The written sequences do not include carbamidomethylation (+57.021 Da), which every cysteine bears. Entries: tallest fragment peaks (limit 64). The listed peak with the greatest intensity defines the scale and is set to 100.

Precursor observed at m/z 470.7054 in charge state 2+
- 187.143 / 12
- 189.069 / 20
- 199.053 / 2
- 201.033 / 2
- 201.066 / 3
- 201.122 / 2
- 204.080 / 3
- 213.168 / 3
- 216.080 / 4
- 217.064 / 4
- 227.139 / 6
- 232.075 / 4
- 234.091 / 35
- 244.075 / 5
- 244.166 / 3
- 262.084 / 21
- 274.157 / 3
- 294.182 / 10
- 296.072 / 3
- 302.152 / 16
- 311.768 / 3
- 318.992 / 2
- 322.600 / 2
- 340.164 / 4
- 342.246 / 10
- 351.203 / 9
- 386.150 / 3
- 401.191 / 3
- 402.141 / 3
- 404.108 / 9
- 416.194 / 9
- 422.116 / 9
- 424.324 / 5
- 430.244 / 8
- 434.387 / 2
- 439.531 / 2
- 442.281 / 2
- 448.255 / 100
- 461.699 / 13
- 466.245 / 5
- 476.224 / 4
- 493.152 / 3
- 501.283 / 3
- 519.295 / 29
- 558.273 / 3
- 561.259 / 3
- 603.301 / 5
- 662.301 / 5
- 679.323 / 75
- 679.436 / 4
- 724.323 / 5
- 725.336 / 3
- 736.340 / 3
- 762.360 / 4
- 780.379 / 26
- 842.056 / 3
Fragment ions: 294.18 -> y2+ +FK, 351.20 -> y3+ +G, 448.26 -> y4+ +P, 519.30 -> y5+ +A, 679.32 -> y6+ +C, 340.16 -> y6++, 780.38 -> y7+ +T, 262.08 -> b2+ +CT, 422.12 -> b3+ +C, 493.15 -> b4+ +A, 430.24 -> y4-H2O+, 662.30 -> y6-NH3+, 762.36 -> y7-H2O+, 244.08 -> b2-H2O+, 404.11 -> b3-H2O+, 234.09 -> a2+, 461.70 -> p-H2O++, 204.08 -> CA-CO internal, 232.08 -> CA internal, 302.15 -> PGF internal, 386.15 -> CAPG internal
Top candidate: CTCAPGFK
Match probability: 0.99
Chemical formula: C39H61N11O12S2
Monoisotopic mass: 939.3943 Da
Cleavages seen: 6 of 7
Species: Homo sapiens
Neutral mass: 939.396 Da
Order not shown by the fragments: F7-K8

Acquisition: This one is from Homo sapiens. The protease here was trypsin. The method of fragmentation was HCD.